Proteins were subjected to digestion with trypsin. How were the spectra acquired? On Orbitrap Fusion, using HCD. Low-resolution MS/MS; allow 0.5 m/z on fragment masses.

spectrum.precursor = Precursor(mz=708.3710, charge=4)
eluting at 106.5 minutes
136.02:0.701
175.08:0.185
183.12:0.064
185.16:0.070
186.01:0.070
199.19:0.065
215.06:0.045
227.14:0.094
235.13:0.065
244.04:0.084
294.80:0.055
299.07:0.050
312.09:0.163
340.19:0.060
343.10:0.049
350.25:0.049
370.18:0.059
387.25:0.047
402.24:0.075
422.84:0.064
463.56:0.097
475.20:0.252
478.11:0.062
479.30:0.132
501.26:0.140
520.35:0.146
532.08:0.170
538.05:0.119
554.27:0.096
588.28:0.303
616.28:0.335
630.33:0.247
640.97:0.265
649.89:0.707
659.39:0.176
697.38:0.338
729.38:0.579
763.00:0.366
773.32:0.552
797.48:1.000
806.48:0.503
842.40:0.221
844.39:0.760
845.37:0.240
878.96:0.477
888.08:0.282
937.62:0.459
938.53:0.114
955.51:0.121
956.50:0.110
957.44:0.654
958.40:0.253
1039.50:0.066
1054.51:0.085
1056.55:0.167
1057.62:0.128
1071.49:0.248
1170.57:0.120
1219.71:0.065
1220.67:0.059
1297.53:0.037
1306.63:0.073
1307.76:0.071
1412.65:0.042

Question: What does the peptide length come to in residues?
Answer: Residues: 24.

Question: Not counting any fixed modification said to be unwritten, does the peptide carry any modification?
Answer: No modification to report.

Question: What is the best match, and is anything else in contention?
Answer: {"HNERLEFLGDSILSYVIANALYHR": "very high"}

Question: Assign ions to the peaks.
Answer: 136.02 -> imm. Y | 175.08 -> y1 | 235.13 -> b2-NH3 | 294.80 -> y4++ | 312.09 -> y2 | 387.25 -> y6++ | 422.84 -> y7++ | 463.56 -> b7++ | 475.20 -> y3 | 479.30 -> y8++ | 520.35 -> b8++ | 538.05 -> b14+++ | 588.28 -> y4 | 649.89 -> b11++ | 659.39 -> y5 | 697.38 -> b12-H2O++ | 763.00 -> b13++ | 773.32 -> y6 | 797.48 -> b14-H2O++ | 806.48 -> b14++ | 844.39 -> y7 | 845.37 -> y7 iso1 | 878.96 -> b15-H2O++ | 888.08 -> b15++ | 937.62 -> b16++ | 957.44 -> y8 | 958.40 -> y8 iso1 | 1039.50 -> b8 | 1056.55 -> y9 | 1057.62 -> y9 iso1 | 1219.71 -> y10 | 1220.67 -> y10 iso1 | 1306.63 -> y11 | 1307.76 -> y11 iso1

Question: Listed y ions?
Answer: y1, y2, y3, y4, y5, y6, y7, y8, y9, y10 and y11.

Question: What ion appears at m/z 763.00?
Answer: Peak at m/z 763.00, assigned b13++: the first 13 residues (HNERLEFLGDSIL), charge 2+.